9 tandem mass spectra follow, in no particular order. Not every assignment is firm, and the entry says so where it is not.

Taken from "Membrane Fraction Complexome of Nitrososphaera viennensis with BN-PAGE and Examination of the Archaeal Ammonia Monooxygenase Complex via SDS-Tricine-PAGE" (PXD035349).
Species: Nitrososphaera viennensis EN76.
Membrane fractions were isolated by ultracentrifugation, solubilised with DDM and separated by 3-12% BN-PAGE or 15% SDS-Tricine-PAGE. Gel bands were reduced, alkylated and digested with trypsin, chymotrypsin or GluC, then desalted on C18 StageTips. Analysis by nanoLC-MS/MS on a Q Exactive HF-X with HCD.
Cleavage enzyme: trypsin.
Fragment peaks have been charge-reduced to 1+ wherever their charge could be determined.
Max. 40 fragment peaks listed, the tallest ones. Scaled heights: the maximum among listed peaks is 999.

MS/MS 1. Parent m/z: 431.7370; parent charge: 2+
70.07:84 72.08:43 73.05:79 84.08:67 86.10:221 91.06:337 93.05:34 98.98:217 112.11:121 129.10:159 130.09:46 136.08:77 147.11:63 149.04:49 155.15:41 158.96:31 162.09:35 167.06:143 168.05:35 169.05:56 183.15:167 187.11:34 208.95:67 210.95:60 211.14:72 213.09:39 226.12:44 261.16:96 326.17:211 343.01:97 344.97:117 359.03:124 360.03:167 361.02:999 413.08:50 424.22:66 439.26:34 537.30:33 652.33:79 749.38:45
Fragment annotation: y1 +K (147.11), y2 +N (261.16), y3 +Y (424.22), y4 +I (537.30), y5 +D (652.33), b2 +[+26.0157]-IA (211.14), b3 +D (326.17), b4 +I (439.26), y1-H2O (129.10), y1-NH3 (130.09), a1 (112.11), a2 (183.15), Imm-K-NH3 (84.08), Imm-L/I (86.10), Imm-Y (136.08)
What it could be:
1. [+26.0157]-IADIYNK | 70%

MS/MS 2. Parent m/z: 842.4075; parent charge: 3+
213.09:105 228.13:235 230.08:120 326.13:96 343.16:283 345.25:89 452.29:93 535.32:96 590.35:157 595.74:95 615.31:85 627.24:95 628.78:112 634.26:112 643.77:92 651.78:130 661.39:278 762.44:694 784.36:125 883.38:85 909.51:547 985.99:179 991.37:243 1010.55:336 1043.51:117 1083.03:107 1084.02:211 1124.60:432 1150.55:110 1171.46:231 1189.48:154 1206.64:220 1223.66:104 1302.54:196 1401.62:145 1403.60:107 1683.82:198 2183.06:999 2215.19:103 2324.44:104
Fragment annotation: y3 +VVK (345.25), y6 +SSA (590.35), y7 +A (661.39), y8 +T (762.44), y9 +F (909.51), y10 +T (1010.55), y11 +N (1124.60), y12 +V (1223.66), y19 2+ (985.99), y20 2+ +D (1043.51), y21 +P (2183.06), b2 +IN (228.13), b3 +D (343.16), b9 (991.37), b11 +PT (1189.48), b13 +LV (1401.62), y12-NH3 (1206.64), y21-H2O 2+ (1083.03), b3-NH3 (326.13), b11-H2O (1171.46), internal DP (213.09), internal ND (230.08)
What it could be:
1. INDPDANNDPTLVNTFTASSAVVK + a sodium ion in place of a proton (+21.982 Da) (site open) | 90%

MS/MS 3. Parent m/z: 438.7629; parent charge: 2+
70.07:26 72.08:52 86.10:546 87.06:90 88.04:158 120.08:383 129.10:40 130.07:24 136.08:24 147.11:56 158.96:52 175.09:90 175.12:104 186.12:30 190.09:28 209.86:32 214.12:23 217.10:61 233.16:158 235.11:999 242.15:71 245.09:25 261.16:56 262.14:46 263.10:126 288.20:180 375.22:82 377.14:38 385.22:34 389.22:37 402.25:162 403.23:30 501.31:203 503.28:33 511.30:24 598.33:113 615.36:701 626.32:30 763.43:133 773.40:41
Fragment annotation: y1 +K (147.11), y2 +D (262.14), y3 +I (375.22), y4 +Q (503.28), y6 +FL (763.43), b2 +IF (261.16), y1-H2O (129.10), a2 (233.16), internal FLQ (389.22), Imm-L/I (86.10), Imm-D (88.04), Imm-F (120.08)
What it could be:
1. IFLQIDK | 90%

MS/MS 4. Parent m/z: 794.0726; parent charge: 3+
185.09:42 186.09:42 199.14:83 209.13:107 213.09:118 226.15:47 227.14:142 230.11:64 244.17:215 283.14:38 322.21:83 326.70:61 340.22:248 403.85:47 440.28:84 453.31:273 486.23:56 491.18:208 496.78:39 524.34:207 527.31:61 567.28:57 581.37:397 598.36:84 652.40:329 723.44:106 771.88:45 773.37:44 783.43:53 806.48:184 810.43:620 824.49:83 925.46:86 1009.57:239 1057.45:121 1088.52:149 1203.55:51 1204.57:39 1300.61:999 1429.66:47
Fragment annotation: y2 +PK (244.17), y4 +PV (440.28), y5 +S (527.31), y6 +A (598.36), y8 +PD (810.43), y9 +D (925.46), y10 +Y (1088.52), y11 +D (1203.55), y12 +P (1300.61), b2 +[+26.0157]-IS (227.14), b3 +I (340.22), b4 +L (453.31), b5 +A (524.34), b6 +G (581.37), b7 +A (652.40), b8 +A (723.44), b9 +T (824.49), b11 +QG (1009.57), y2-H2O (226.15), b2-H2O (209.13), b3-H2O (322.21), b9-H2O (806.48), a2 (199.14), internal SP (185.09), internal QG (186.09), internal PD (213.09), internal TQ (230.11), internal PDYD (491.18), internal PDASPV (567.28)
What it could be:
1. [+26.0157]-ISILAGAATQGAPDYDPDASPVPK | 90%

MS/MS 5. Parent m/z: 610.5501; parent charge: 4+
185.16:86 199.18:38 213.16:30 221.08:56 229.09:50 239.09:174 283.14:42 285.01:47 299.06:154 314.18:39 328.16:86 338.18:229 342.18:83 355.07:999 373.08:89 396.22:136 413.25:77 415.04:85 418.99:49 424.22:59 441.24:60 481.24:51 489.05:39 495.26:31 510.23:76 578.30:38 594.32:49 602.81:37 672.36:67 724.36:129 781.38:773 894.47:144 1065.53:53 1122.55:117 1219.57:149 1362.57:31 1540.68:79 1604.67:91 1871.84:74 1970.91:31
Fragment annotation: no assignments
What it could be: no peptide assigned

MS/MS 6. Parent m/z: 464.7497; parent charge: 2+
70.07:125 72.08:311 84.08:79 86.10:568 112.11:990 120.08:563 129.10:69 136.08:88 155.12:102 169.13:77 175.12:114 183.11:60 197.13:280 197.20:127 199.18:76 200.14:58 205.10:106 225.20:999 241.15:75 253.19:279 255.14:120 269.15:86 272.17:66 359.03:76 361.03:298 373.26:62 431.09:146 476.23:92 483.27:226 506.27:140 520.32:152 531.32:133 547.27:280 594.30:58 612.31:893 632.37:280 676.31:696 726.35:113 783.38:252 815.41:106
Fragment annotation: y1 +R (175.12), y2 +P (272.17), y4 +GM[+15.9949] (476.23), y5 +A (547.27), y6 +E (676.31), b2 +[+26.0157]-IL (253.19), y2-NH3 (255.14), y5-CH4SO (483.27), y6-CH4SO (612.31), a1 (112.11), a2 (225.20), Imm-P (70.07), Imm-L/I (86.10)
What it could be:
1. [+26.0157]-ILEAGM[+15.9949]PR | 60%

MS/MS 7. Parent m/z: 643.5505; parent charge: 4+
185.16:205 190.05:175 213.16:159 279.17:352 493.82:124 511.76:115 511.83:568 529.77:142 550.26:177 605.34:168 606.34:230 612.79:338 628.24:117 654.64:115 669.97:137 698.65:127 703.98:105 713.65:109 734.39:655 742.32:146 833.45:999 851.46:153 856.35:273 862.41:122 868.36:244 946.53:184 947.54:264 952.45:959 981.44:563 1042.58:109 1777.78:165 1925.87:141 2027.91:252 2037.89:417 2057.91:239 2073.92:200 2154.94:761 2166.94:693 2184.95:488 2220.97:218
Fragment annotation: y8 (833.45), y17 2+ (862.41)
What it could be:
1. M[+15.9949]DTTREPTLDNASSDSQSAAVVMK as its M+1 isotope | 25%

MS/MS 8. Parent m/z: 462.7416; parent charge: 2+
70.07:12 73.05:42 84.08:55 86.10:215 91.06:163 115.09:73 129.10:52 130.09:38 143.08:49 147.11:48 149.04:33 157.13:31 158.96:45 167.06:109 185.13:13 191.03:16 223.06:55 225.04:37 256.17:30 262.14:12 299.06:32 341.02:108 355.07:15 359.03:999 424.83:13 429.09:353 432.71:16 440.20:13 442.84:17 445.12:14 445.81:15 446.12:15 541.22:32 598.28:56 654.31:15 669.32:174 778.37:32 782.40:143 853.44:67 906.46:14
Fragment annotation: y1 +K (147.11), y6 (598.28), y7 +A (669.32), y8 +I (782.40), y9 +A (853.44), b2 +AA (143.08), b3 +I (256.17), b9 (778.37), y1-H2O (129.10), y1-NH3 (130.09), a2 (115.09), Imm-K-NH3 (84.08), Imm-L/I (86.10)
What it could be:
1. AAIAAAATDK and a sodium ion in place of a proton (+21.982 Da), position not fixed by the fragments | 90%

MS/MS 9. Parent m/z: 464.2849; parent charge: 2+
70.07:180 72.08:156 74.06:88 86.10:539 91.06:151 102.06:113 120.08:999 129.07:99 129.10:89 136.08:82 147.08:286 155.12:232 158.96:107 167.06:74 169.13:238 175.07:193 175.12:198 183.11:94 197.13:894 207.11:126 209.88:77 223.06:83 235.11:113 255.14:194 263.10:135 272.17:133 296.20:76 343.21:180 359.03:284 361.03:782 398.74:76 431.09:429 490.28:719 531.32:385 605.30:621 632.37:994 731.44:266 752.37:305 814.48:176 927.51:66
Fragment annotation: y1 +R (175.12), y5 (531.32), y6 +T (632.37), y7 +V (731.44), b2 +[+26.0157]-LG (197.13), b3 +V (296.20), a2 (169.13), Imm-V (72.08), Imm-T (74.06), Imm-L/I (86.10)
What it could be:
1. [+26.0157]-LGVTGSVLR | 35%